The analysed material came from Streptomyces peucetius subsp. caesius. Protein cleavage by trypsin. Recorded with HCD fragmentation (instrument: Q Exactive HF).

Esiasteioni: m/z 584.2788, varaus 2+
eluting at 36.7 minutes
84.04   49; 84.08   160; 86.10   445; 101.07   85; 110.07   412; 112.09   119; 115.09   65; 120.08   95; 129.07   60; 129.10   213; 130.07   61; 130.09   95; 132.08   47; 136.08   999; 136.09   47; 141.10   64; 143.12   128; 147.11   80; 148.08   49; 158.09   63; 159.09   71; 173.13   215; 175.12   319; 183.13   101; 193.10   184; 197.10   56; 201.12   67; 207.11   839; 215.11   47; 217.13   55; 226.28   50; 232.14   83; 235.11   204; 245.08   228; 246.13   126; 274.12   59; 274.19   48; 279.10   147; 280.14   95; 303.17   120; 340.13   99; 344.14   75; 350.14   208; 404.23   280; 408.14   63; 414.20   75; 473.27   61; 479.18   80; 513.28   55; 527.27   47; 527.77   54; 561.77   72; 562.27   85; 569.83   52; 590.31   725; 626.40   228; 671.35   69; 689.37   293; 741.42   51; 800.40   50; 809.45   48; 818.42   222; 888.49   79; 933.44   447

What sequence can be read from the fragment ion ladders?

The uncharged mass of the precursor at m/z 584.2788 (2+) is 1166.543 Da.

y ladder, read from the C-terminal end, beginning with water plus a proton (19.018):
y1 175.12: +156.10 = R
y2 232.14: +57.02 = G
y3 303.17: +71.03 = A
y4 404.23: +101.06 = T
y5 590.31: +186.08 = W
y6 689.37: +99.06 = V
y7 818.42: +129.05 = E
y8 933.44: +115.02 = D
Last y ion to MH+: 234.11 = possibly A + Y, or F + S, or H + P (order not shown)

The b ions, taken from the N-terminus, build up from a proton (1.007):
b2 235.11: +234.10 = possibly A + Y, or F + S, or H + P (order not shown)
b3 350.14: +115.03 = D
b4 479.18: +129.04 = E

These singly charged ions give only part of the sequence: <gap 234.10>DEVWTAGR.

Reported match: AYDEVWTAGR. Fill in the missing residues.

Gap 234.10 -> AY (234.100)
Its calculated mass is 1166.536 Da, and the precursor gives 1166.543.

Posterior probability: 99%
Annotation: imm. Y 136.08, a_2 207.11, y_5 590.31, y_8 933.44, y_1 175.12, y_6 689.37, y_4 404.23, int. DE 245.08, y_7 818.42, b_3 350.14, b_2 235.11, int. YD 279.10, y_3 303.17, imm. R-NH3 112.09, int. AG-CO 101.07, y_2 232.14, b_4 479.18, int. DEV 344.14, imm. W 159.09, y_1-NH3 158.09, int. YDE 408.14, int. AG 129.07, imm. E-H2O 84.04, y_2-NH3 215.11